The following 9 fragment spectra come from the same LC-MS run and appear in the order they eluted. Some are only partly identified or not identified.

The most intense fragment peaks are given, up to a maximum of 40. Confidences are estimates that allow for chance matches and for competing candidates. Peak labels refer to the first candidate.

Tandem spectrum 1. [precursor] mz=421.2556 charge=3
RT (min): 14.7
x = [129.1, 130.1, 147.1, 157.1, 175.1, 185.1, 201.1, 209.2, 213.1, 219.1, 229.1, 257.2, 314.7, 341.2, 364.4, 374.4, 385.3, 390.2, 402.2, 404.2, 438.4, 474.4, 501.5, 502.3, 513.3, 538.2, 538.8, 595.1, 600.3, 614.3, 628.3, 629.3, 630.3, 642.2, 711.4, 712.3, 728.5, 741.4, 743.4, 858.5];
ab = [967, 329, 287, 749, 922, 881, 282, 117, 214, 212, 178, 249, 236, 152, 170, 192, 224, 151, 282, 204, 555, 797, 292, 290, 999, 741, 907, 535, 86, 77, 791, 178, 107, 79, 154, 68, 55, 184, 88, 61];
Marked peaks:
147.1 → y1 +K
257.2 → b2 +KK
628.3 → b5 +EEL
314.7 → b5++
741.4 → b6 +I
858.5 → y7-H2O
229.1 → a2
129.1 → y1-H2O or b2++
374.4 → y3 or y6++
629.3 → b5 isotope
Candidates:
1. KKEELIFNLK | 0.85
2. something else | 0.15
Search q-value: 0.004
Taxon: Xenopus laevis
Order not shown by the fragments: E3-L5, F7-L9

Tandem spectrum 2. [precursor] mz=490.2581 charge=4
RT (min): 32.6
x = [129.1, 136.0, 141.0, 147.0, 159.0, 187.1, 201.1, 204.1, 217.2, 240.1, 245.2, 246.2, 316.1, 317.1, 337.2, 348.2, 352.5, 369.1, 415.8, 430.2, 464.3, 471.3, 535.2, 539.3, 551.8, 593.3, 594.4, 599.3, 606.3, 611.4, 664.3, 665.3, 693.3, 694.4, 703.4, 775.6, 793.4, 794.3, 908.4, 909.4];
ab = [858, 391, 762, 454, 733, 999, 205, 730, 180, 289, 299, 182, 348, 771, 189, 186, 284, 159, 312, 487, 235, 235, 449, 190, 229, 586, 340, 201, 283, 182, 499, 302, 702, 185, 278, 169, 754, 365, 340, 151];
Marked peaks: nothing assigned
Candidates: no peptide assigned

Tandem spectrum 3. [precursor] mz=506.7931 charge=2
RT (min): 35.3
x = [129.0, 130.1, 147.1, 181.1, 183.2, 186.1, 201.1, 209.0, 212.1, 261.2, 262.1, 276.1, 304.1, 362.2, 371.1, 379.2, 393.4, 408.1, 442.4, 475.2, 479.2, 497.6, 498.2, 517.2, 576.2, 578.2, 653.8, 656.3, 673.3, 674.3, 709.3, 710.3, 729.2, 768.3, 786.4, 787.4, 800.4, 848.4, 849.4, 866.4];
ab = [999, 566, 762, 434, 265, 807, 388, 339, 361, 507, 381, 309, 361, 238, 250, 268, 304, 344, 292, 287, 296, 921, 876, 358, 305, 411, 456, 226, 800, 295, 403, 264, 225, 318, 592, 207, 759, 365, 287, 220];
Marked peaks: nothing assigned
Candidates: not identified

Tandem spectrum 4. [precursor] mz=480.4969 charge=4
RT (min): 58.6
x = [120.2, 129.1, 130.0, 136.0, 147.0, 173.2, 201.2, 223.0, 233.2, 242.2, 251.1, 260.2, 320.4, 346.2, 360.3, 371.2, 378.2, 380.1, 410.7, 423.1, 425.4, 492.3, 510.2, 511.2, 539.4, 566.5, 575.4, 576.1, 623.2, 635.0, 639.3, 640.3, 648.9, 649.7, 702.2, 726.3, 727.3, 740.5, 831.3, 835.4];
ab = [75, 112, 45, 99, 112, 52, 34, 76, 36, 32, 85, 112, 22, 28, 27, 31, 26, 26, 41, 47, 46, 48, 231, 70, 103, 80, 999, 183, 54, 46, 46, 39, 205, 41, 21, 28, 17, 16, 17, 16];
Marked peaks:
147.0 → y1 +K
260.2 → y2 +L
423.1 → y3 +Y
510.2 → y4 +S
623.2 → y5 +L
360.3 → b6++
575.4 → b10++
648.9 → b11++ +F
492.3 → y4-H2O
702.2 → b6-NH3
129.1 → a1 or y1-H2O
136.0 → imm(Y)
511.2 → y4 isotope
Candidates:
1. RYEGGREVSDFLSYLK | 0.99
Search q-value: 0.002
Taxon: Xenopus laevis
Order not shown by the fragments: R1-R6, E7-D10

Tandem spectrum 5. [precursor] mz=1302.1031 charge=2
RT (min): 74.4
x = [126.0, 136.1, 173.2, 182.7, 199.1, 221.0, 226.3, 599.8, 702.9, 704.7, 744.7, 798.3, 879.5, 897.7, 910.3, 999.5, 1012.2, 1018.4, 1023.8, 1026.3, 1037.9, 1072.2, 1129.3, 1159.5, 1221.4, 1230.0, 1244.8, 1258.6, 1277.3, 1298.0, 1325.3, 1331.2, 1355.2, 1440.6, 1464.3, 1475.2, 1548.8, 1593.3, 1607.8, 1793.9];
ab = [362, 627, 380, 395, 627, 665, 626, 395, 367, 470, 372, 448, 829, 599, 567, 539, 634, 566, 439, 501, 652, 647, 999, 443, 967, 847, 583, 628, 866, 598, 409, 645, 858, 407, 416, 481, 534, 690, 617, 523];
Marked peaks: nothing assigned
Candidates: unidentified

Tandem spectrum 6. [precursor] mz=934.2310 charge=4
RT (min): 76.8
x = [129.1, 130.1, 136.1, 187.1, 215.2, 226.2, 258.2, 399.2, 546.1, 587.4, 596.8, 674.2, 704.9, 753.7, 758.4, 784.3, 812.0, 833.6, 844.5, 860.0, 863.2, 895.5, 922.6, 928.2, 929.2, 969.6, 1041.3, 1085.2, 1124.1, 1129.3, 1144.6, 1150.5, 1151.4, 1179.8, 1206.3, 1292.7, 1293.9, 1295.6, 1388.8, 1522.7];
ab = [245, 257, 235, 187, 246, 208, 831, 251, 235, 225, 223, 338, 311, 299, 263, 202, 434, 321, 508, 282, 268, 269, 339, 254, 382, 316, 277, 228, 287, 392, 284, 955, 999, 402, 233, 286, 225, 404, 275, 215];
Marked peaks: nothing assigned
Candidates: no confident match

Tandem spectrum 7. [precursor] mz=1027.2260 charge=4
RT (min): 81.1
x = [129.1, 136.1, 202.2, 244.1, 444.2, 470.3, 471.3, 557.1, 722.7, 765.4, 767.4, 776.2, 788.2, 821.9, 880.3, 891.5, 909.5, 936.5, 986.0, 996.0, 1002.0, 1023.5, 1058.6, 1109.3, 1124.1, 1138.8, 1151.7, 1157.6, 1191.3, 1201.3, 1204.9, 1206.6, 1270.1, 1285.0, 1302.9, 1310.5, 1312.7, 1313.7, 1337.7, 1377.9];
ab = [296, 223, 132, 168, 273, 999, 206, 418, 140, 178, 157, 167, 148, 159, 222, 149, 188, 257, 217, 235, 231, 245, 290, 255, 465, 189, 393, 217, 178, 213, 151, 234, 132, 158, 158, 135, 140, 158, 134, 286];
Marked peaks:
765.4 → y14++
821.9 → y15++ +L
1109.3 → y21++
1270.1 → y24++ +SAY
1157.6 → y34+++
1206.6 → y35+++ +F
202.2 → b2 +SN
996.0 → b20++
129.1 → y1-H2O
444.2 → y4-NH3
1151.7 → y34-H2O+++
1058.6 → y9 or y20++
136.1 → imm(Y)
Candidates:
1. SNDGDFTFSSSHAGASSAYTGSESLLGLLTSDRPTQEQGK | 0.90
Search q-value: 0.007
Taxon: Xenopus laevis
Order not shown by the fragments: S1-N2, D3-D5, T7-S16, S17-Y19, G21-L25, G27-K40

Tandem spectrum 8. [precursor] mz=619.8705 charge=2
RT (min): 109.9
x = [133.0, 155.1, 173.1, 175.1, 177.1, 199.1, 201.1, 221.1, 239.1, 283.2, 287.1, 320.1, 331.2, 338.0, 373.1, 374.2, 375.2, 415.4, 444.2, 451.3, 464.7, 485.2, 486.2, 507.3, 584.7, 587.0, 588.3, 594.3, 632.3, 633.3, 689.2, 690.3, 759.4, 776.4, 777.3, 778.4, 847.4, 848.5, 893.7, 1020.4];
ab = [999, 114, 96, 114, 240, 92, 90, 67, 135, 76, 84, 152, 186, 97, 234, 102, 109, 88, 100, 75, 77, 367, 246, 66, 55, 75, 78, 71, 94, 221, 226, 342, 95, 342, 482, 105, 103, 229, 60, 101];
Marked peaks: nothing assigned
Candidates: not identified

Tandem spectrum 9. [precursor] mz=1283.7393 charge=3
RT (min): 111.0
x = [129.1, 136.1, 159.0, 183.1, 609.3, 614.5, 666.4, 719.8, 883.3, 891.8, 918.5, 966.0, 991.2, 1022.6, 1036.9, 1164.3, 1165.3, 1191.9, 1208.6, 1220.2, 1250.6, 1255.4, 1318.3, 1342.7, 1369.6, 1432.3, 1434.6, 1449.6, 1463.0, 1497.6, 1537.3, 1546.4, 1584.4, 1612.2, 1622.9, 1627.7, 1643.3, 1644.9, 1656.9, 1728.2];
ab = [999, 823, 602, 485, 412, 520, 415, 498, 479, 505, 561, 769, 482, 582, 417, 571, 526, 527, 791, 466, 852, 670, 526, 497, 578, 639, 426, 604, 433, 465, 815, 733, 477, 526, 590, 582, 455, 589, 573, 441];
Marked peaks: nothing assigned
Candidates: no confident match

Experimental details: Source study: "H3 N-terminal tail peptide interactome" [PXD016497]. Biological source: Xenopus laevis. Recorded for this sample: material: egg extract; extract: biotinylated H3.3 N-terminal tail peptide pull-down, streptavidin beads. The protein sample was treated with trypsin for digestion. These are HCD spectra acquired on Orbitrap Fusion. The fragment scans are low resolution (about ±0.5 m/z).